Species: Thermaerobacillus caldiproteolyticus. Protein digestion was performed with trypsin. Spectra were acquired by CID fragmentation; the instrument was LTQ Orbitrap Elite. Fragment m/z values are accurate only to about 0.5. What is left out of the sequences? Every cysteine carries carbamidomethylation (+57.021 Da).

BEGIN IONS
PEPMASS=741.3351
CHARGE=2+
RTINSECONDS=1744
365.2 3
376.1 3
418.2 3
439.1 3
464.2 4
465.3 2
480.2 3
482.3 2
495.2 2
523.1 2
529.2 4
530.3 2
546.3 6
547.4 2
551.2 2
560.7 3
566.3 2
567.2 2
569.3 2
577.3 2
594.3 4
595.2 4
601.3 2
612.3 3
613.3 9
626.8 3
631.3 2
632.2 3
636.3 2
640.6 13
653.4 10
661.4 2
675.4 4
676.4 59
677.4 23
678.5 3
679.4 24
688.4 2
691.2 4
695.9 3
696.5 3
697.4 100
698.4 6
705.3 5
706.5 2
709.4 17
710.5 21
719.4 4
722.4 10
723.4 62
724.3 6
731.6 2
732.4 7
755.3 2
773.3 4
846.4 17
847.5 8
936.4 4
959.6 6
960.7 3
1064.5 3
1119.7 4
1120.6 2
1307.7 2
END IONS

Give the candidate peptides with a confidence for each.
TTCCLHYQTAAR (prob. 0.99)

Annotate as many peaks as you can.
y4 (418.2); b4 (523.1); y5-NH3 (529.2); y5-NH3 isotope (530.3); y5 (546.3); y5 isotope (547.4); b5 (636.3); y10 2+ (640.6); y6 (709.4); parent-H2O 2+ (732.4); b6-H2O (755.3); b6 (773.3); y7 (846.4); y7 isotope (847.5); b7 (936.4); y8 (959.6); y8 isotope (960.7); b8 (1064.5); y9 (1119.7); y9 isotope (1120.6); b11 (1307.7)

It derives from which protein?
Siderophore-iron reductase FhuF (HNR31_001987, A0A7W0C0F1), residues 219 to 230.

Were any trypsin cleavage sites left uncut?
None present.